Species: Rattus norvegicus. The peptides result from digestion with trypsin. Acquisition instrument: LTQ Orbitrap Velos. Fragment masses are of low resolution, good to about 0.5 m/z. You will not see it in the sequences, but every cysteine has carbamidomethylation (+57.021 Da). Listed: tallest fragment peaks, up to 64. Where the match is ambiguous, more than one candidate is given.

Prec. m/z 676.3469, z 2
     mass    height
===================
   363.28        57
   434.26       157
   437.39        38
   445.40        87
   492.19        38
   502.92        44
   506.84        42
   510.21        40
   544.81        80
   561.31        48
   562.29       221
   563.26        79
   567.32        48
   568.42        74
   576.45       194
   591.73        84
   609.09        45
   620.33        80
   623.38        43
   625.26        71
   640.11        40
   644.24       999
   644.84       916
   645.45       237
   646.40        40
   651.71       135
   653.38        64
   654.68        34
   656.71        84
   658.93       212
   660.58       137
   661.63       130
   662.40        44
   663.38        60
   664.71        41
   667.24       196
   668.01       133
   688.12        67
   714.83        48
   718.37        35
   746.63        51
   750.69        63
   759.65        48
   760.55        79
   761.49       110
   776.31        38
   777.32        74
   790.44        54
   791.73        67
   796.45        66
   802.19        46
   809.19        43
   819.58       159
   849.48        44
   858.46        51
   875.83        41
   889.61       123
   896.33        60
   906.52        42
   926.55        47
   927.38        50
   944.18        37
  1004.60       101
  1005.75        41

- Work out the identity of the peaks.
  363.28 y3, 434.26 y4, 562.29 y5, 760.55 y7, 889.61 y8, 445.40 y8^2, 1004.60 y9, 576.45 y10^2, 790.44 b7, 663.38 a6, 667.24 p-H2O^2, 563.26 y5 M+1, 1005.75 y9 M+1

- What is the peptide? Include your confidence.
  SLM[Oxidation]DEVVKATSR 99%

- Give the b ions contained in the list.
  b7.